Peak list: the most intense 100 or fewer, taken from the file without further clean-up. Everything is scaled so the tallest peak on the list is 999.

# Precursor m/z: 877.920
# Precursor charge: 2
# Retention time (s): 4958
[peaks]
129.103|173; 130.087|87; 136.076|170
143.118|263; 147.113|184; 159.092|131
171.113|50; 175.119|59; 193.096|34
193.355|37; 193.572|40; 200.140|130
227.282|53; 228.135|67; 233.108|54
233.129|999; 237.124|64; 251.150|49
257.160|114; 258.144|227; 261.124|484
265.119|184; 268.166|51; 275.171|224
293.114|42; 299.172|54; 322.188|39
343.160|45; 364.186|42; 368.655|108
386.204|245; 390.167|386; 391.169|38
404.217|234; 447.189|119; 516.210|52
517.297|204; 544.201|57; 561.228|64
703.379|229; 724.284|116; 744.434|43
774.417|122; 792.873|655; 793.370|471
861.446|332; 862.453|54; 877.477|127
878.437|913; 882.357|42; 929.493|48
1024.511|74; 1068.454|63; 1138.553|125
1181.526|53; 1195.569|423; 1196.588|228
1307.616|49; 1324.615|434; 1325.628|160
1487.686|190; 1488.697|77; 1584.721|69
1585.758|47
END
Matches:
1) GIPYEGNYSAWLEQK: confident
Elemental formula: C81H115N19O25
Theoretical neutral mass: 1753.8312 Da
Cleavages seen: 13 of 14
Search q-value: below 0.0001
Protein's organism: Paracoccus denitrificans
Fragment assignments: 147.113 [y1+], 275.171 [y2+], 404.217 [y3+], 517.297 [y4+], 703.379 [y5+], 774.417 [y6+], 861.446 [y7+], 1024.511 [y8+], 1138.553 [y9+], 1195.569 [y10+], 1324.615 [y11+], 1487.686 [y12+], 1584.721 [y13+], 792.873 [y13++], 171.113 [b2+], 268.166 [b3+], 129.103 [y1-H2O+], 130.087 [y1-NH3+], 257.160 [y2-H2O+], 258.144 [y2-NH3+], 386.204 [y3-H2O+], 143.118 [a2+], 233.129 [internal-PY-CO], 261.124 [internal-PY], 265.119 [internal-YE-CO], 293.114 [internal-YE], 390.167 [internal-PYE], 447.189 [internal-PYEG], 561.228 [internal-PYEGN], 136.076 [imm. Y], 159.092 [imm. W], 391.169 [internal-PYE 13C], 793.370 [y13++ 13C], 862.453 [y7+ 13C], 1325.628 [y11+ 13C], 1488.697 [y12+ 13C]

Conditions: In terms of species, the sample is from Paracoccus denitrificans PD1222. Protein cleavage by trypsin. Measurements were performed with Q Exactive as the instrument.